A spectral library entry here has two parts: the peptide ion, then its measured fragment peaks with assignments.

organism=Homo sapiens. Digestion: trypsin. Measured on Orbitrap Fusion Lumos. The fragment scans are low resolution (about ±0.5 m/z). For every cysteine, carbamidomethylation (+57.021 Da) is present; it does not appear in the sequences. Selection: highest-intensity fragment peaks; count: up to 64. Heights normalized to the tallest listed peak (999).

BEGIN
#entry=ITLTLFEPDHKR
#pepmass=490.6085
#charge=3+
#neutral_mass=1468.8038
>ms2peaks
[127.13,36] [129.16,36] [131.08,21] [133.04,89] [141.08,28] [142.10,39]
[147.04,40] [159.11,28] [169.05,50] [175.16,203][y1] [176.24,28] [177.13,39]
[185.12,24] [187.15,214][a2] [188.12,27] [197.24,26][b2-18] [201.16,22] [212.04,21]
[213.14,31] [215.20,91][b2] [219.16,26] [225.12,34] [229.10,23] [245.10,31]
[247.22,25] [251.14,53] [253.14,56] [255.10,54] [272.20,999] [273.17,108]
[295.16,93] [310.21,45] [332.11,28] [362.08,24] [362.88,29] [371.22,30]
[393.37,25] [420.06,37] [429.26,30][b4] [440.37,52][y3] [453.28,112][y11(3+)] [454.25,45]
[472.30,62] [473.26,111] [495.22,50] [541.63,30] [566.44,43] [572.27,48]
[582.30,34] [587.44,29] [628.76,33] [652.47,116][y5] [653.49,43][y5+i] [669.97,24]
[695.49,49] [729.46,29] [765.42,46] [781.52,46][y6] [810.43,130] [811.41,60]
[928.48,49][y7] [929.53,44] [941.46,46] [942.39,37]
END
Conf.: 0.99